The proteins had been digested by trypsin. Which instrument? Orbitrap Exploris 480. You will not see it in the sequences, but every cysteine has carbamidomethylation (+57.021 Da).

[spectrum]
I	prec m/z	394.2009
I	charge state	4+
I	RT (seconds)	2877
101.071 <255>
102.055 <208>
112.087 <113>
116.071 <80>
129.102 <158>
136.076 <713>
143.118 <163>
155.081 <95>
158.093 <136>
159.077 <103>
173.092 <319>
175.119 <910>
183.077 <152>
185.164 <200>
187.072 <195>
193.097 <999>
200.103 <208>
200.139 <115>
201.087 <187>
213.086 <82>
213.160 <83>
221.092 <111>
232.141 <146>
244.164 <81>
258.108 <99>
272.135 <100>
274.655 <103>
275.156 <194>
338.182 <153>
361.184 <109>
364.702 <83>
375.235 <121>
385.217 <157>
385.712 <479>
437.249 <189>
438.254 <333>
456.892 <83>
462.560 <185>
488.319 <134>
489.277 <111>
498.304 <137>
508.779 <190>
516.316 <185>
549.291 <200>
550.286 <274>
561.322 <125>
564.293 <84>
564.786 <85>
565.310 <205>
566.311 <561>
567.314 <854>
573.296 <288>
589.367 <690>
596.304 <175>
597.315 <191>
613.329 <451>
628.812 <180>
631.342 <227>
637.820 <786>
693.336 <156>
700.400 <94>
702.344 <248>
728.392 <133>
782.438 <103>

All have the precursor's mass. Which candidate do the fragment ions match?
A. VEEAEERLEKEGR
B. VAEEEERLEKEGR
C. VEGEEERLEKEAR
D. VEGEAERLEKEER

B
The b and y ion matches total 6 for A, 8 for B, 1 for C and 1 for D.

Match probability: 99%
Peak annotations: 102.055 = immonium E, 112.087 = immonium R-NH3, 143.118 = a2, 158.093 = y1-NH3, 175.119 = y1, 232.141 = y2, 361.184 = y3, 489.277 = y4, 508.779 = y8²⁺, 564.293 = y9-H2O²⁺, 564.786 = y9-NH3²⁺, 573.296 = y9²⁺, 628.812 = y10-H2O²⁺, 637.820 = y10²⁺, 693.336 = y11-H2O²⁺, 702.344 = y11²⁺